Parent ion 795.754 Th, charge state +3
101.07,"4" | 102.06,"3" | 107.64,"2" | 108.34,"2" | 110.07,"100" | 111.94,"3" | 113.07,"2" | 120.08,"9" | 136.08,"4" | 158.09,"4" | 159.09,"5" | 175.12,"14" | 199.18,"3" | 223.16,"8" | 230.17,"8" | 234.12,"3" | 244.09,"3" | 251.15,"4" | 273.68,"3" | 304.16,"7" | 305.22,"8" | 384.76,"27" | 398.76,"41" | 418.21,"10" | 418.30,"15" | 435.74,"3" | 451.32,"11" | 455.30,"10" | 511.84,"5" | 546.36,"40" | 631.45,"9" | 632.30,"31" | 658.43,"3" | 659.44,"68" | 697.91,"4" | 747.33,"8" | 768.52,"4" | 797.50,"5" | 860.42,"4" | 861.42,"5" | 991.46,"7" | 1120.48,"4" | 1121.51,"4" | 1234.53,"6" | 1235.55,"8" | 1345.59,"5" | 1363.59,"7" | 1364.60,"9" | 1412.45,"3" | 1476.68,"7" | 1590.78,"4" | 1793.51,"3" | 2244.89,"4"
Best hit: (tmtpro)-IQLHLIENEMLDAQEER (very strong)
Modifications: a TMTpro tag on the N-terminus; Cleavages seen: 13 of 16; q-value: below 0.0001; Measured neutral mass: 2384.240 Da; Order not fixed by the main ion series: N8-E9, A13-E15
Explained peaks:
101.07,"4" (immonium Q) | 102.06,"3" (immonium E) | 107.64,"2" (n/a) | 108.34,"2" (n/a) | 110.07,"100" (immonium H) | 111.94,"3" (n/a) | 113.07,"2" (n/a) | 120.08,"9" (n/a) | 136.08,"4" (n/a) | 158.09,"4" (y1-NH3) | 159.09,"5" (n/a) | 175.12,"14" (y1) | 199.18,"3" (n/a) | 223.16,"8" (LH-CO internal) | 230.17,"8" (n/a) | 234.12,"3" (n/a) | 244.09,"3" (EN internal) | 251.15,"4" (LH internal) | 273.68,"3" (n/a) | 304.16,"7" (y2) | 305.22,"8" (whole tag) | 384.76,"27" (n/a) | 398.76,"41" (b4++) | 418.21,"10" (n/a) | 418.30,"15" (b1) | 435.74,"3" (n/a) | 451.32,"11" (n/a) | 455.30,"10" (b5++) | 511.84,"5" (b6++) | 546.36,"40" (b2) | 631.45,"9" (a3) | 632.30,"31" (y5) | 658.43,"3" (n/a) | 659.44,"68" (b3) | 697.91,"4" (b9++) | 747.33,"8" (y6) | 768.52,"4" (n/a) | 797.50,"5" (n/a) | 860.42,"4" (y7) | 861.42,"5" (n/a) | 991.46,"7" (y8) | 1120.48,"4" (n/a) | 1121.51,"4" (n/a) | 1234.53,"6" (y10) | 1235.55,"8" (n/a) | 1345.59,"5" (n/a) | 1363.59,"7" (y11) | 1364.60,"9" (y11 isotope) | 1412.45,"3" (n/a) | 1476.68,"7" (y12) | 1590.78,"4" (n/a) | 1793.51,"3" (n/a) | 2244.89,"4" (n/a)

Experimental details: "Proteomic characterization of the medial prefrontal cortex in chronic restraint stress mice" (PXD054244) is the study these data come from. Organism of origin: Mus musculus. Conditions of this sample: material: medial prefrontal cortex. Protease for the digest: trypsin. Mass spectrometer used: Orbitrap Fusion Lumos.